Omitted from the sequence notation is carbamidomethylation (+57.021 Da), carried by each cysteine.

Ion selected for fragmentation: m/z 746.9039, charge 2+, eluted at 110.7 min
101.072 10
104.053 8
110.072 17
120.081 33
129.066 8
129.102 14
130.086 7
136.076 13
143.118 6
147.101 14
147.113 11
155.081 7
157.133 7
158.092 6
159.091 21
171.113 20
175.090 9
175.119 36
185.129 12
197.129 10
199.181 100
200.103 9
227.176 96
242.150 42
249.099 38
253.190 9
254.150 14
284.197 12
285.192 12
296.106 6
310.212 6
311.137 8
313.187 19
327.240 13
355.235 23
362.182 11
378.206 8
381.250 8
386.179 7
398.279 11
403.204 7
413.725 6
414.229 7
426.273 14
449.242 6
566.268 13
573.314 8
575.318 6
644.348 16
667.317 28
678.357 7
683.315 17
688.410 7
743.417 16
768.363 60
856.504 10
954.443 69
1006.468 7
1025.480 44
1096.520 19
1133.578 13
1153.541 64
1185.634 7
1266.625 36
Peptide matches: {"LLLGAAWTTYNNR": "99%"}
Modified residues: none
Formula: C68H105N19O19
Monoisotopic mass: 1491.7834 Da
Explained intensity: 64%
Cleavages seen: 10 of 12
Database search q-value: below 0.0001
Protein's organism: Chlamydomonas reinhardtii
Neutral mass: 1491.793 Da
Peak identities:
internal GA-CO: 101.072
internal GA: 129.066
Imm-Y: 136.076
internal LG-CO: 143.118
y1-NH3: 158.092
Imm-W: 159.091
internal LG: 171.113
y1: 175.119
a2: 199.181
internal GAA: 200.103
b2: 227.176
internal LGA: 242.150
internal LLG: 284.197
internal LGAA: 313.187
internal LLGA: 355.235
y3-NH3: 386.179
y3: 403.204
y4: 566.268
y5: 667.317
y6: 768.363
y7: 954.443
y8: 1025.480
y9: 1096.520
y10: 1153.541
y11: 1266.625

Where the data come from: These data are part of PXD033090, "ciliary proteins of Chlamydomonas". The material is from Chlamydomonas reinhardtii. Recorded for this sample: strain: 21gr (CC-1690, mt+); genotype: wild type; material: cilia. The peptides come from proteins digested with trypsin. The measurements used Q Exactive HF as the mass spectrometer and HCD for fragmentation.